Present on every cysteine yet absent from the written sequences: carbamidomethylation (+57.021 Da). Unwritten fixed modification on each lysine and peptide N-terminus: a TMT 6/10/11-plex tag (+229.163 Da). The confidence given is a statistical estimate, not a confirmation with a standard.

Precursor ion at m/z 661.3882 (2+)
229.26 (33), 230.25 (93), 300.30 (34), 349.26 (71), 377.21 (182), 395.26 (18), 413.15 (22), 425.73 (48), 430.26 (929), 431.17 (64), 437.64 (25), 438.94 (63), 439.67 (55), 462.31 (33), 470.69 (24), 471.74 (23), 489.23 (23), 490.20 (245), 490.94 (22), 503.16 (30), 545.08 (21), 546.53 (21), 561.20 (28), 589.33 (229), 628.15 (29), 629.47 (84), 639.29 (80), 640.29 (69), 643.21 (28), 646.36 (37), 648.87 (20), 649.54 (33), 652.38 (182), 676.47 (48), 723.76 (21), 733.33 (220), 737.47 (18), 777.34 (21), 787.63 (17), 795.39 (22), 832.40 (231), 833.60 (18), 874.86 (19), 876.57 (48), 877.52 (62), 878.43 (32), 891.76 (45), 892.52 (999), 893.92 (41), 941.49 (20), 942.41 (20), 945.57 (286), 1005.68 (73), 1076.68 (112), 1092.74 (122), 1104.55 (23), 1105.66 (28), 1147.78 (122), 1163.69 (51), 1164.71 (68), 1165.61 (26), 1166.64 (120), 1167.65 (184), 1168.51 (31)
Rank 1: FLVSTDLAAR
Chance of being right: 0.99
PTMs: only the fixed ones; Molecular formula: C57[13C]4H101N14[15N]O17; Calculated mass: 1320.7604 Da; Precursor error: +1.1 ppm; Share of listed intensity explained: 68%; Bonds covered: 9 of 9; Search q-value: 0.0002; Protein match: DEAD-box ATP-dependent RNA helicase 28 (PAPYR_582, A0ABQ8UTZ3); Residues: 511-520; Observed mass: 1320.762 Da
Fragment matches:
349.26 a1
377.21 b1
413.15 y4-NH3
430.26 y4
431.17 y4 iso1
462.31 a2
490.20 b2
589.33 b3
646.36 y6
652.38 precursor-H2O++
676.47 b4
733.33 y7
777.34 b5
832.40 y8
892.52 b6
945.57 y9
1005.68 b7
1076.68 b8
1147.78 b9

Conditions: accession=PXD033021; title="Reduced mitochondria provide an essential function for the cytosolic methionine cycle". The analysed material came from Paratrimastix pyriformis. Recorded for this sample: material: cells; tmt channels: differential centrifugation subcellular fractions (LOPIT). The sample was digested using trypsin. Acquisition: CID on Orbitrap Fusion. MS2 resolution: low (0.5 m/z tolerance).